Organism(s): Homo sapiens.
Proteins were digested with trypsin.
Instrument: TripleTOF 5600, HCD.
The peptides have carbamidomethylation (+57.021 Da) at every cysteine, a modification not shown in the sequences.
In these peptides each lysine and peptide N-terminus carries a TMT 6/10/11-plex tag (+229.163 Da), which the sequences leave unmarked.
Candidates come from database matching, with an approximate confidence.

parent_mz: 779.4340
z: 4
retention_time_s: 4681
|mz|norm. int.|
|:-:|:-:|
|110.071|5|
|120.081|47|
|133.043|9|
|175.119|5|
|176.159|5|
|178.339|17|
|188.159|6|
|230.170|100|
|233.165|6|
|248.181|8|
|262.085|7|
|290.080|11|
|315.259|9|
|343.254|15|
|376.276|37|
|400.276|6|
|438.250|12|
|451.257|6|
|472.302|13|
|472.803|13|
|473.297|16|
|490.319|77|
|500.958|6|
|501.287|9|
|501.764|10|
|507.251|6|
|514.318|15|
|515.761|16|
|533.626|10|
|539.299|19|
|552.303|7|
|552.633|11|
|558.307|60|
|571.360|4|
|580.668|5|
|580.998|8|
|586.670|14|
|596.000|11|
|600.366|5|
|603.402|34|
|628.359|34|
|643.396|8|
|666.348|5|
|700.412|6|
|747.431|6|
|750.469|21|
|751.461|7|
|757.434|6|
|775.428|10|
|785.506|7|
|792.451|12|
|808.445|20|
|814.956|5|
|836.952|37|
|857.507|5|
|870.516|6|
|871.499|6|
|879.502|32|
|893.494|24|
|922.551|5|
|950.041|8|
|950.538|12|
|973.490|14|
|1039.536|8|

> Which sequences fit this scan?
#1 IGNNFM[Oxidation]DGLKDGIILCEFINK [high, 90%]

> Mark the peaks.
mz,ion
230.17,tag ion
490.32,y2
120.08,imm. F
376.28,y1
628.36,b4
603.40,y3
750.47,y4
514.32,b3
343.25,b1
973.49,b7-CH4SO
775.43,b5
315.26,a1
133.04,imm. C(cam)
643.40,internal DGLK
1039.54,y6
747.43,a5
400.28,b2
600.37,a4